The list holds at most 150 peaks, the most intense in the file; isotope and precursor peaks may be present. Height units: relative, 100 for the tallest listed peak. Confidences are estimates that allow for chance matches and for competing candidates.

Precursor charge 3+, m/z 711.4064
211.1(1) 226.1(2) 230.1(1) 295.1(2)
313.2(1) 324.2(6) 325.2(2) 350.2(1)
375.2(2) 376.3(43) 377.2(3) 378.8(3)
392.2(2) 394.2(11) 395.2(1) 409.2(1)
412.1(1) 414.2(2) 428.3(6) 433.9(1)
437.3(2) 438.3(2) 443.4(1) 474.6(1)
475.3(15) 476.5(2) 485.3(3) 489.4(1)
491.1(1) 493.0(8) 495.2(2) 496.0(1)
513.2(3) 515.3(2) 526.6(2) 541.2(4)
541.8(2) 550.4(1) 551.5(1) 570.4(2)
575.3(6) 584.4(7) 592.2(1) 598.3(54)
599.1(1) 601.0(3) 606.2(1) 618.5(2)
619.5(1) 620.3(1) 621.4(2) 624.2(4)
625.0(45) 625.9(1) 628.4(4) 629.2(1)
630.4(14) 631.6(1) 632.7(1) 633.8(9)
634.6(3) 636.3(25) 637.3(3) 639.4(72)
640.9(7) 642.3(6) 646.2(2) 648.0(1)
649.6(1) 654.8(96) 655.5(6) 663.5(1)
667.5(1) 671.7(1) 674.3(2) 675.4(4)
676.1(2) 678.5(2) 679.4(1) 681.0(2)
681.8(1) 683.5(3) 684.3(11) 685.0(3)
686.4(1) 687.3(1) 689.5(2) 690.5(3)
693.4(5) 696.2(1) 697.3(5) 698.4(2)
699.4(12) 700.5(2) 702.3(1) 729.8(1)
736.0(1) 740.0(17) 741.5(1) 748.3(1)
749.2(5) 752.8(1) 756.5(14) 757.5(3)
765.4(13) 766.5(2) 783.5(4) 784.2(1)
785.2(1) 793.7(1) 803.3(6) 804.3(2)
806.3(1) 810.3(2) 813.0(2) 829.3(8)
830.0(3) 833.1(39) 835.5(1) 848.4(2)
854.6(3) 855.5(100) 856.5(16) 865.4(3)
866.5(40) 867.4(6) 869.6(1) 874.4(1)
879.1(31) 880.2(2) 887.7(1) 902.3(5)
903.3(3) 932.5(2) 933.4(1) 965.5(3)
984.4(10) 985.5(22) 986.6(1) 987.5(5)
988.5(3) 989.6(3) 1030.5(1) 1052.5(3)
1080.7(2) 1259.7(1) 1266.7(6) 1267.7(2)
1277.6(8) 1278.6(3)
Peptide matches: unidentified

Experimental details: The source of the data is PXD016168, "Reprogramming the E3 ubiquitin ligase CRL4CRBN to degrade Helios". The sample material stems from Homo sapiens. Experimental condition: run type: fraction series; strain: Jurkat; material: cells; health: T-cell acute lymphoblastic leukemia cell line; time: 4 hours; tmt channels: vehicle (DMSO) x3, ALV1 1 µM, ALV2 1 µM; fraction: 4. Protein cleavage by trypsin. The instrument was Orbitrap Fusion Lumos, and the fragmentation method was CID. The fragment scans are low resolution (about ±0.5 m/z).